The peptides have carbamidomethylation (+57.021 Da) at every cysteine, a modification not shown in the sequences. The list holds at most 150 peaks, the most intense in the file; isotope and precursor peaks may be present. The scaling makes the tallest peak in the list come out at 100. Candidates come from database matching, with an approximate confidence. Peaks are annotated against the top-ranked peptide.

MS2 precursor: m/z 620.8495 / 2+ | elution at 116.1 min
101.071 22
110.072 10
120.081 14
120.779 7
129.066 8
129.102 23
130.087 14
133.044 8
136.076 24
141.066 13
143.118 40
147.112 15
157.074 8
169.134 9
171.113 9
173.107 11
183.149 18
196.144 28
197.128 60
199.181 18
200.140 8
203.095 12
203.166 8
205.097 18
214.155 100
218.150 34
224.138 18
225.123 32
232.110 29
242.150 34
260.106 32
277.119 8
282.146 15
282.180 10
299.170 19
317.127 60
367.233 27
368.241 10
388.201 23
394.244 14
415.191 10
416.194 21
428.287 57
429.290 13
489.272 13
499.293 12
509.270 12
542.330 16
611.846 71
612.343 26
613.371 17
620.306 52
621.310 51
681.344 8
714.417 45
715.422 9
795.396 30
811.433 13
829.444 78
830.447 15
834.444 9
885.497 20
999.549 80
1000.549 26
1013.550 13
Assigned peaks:
y1 +K: 147.112
y2 +A: 218.150
y4 +PI: 428.287
y5 +N: 542.330
y6 +A: 613.371
y7 +T: 714.417
y8 +D: 829.444
y10 +GL: 999.549
b2 +QL: 242.150
b3 +G: 299.170
y1-H2O: 129.102
y1-NH3: 130.087
y2-H2O: 200.140
y8-H2O: 811.433
b2-H2O: 224.138
b2-NH3: 225.123
b3-NH3: 282.146
b4-H2O: 394.244
b5-H2O: 509.270
b8-H2O: 795.396
a1: 101.071
a2: 214.155
p-H2O^2: 611.846
int LG-CO: 143.118
int LG: 171.113
int PIA: 282.180
y4 13C: 429.290
p-H2O^2 13C: 612.343
y7 13C: 715.422
y8 13C: 830.447
y10 13C: 1000.549
Best match: QLGLDTANPIAK
Confidence: 99%
PTMs: none
Bonds covered: 9 of 11
From protein: Zeta toxin domain-containing protein (LOC112276807, A0A2K1L007)
Protein's organism: Physcomitrium patens
Precursor neutral mass: 1239.684 Da

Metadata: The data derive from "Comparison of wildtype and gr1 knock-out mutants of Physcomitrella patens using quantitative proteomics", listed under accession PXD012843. Sample source (organism): Physcomitrium patens. Sample details: material: protonema; treatment: high light; time: 1 h; mixed genotypes: wild type background (plastid roGFP2 sensor line) and gr1 knockout. Proteolytic enzyme: trypsin. Fragmentation: HCD; instrument: Q Exactive.